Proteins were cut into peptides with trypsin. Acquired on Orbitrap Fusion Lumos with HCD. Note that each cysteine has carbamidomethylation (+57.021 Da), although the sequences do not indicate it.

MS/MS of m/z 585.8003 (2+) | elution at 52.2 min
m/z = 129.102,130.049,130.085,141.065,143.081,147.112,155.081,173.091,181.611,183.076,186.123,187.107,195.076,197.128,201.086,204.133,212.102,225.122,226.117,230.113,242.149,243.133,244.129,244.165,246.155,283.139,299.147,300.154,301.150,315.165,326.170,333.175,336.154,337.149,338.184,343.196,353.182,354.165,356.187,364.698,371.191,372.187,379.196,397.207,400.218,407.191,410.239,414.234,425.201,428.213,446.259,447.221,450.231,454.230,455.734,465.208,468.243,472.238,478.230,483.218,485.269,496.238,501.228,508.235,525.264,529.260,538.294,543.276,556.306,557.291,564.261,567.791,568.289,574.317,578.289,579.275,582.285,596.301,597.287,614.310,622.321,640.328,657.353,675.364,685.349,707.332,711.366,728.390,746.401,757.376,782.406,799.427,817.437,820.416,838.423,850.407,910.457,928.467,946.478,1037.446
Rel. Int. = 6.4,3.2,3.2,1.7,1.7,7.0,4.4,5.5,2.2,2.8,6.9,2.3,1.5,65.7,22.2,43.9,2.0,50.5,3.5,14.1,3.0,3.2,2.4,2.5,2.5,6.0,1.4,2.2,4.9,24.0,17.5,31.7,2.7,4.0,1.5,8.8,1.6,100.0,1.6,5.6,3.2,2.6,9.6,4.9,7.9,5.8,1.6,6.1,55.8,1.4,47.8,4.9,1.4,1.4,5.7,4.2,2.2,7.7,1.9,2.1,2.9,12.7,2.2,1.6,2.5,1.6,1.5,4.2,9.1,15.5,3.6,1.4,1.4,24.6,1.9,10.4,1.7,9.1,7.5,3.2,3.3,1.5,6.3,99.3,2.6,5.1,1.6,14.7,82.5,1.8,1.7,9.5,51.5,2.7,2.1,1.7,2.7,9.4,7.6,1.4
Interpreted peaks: 147.112 y1; 204.133 y2; 333.175 y3; 446.259 y4; 574.317 y5; 675.364 y6; 338.184 y6(2+); 746.401 y7; 817.437 y8; 946.478 y9; 225.122 b2; 354.165 b3; 425.201 b4; 496.238 b5; 597.287 b6; 838.423 b8; 129.102 y1-18; 130.085 y1-17; 186.123 y2-18; 187.107 y2-17; 315.165 y3-18; 556.306 y5-18; 557.291 y5-17; 657.353 y6-18; 728.390 y7-18; 364.698 y7-18(2+); 799.427 y8-18; 400.218 y8-18(2+); 928.467 y9-18; 336.154 b3-18; 407.191 b4-18; 478.230 b5-18; 579.275 b6-18; 707.332 b7-18; 820.416 b8-18; 197.128 a2; 326.170 a3; 397.207 a4; 468.243 a5; 143.081 AA internal; 155.081 AT-18 internal; 173.091 AT internal; 183.076 EA-18 internal; 201.086 EA internal; 212.102 TQ-18 internal; 226.117 AAT-18 internal; 230.113 TQ internal; 242.149 QL internal; 243.133 LE internal; 244.129 AAT internal; 283.139 ATQ-18 internal; 300.154 LEG internal; 301.150 ATQ internal; 343.196 TQL internal; 353.182 QLE-18 internal; 371.191 QLE internal; 372.187 AATQ internal; 414.234 ATQL internal; 428.213 QLEG internal; 472.238 TQLE internal
Peptide call: [-17.0265]-QLEAATQLEGK
Confidence: 0.99
Bonds covered: 9 of 10; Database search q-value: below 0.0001; Precursor neutral mass: 1169.586 Da; Residues whose order the peaks leave open: Q1-L2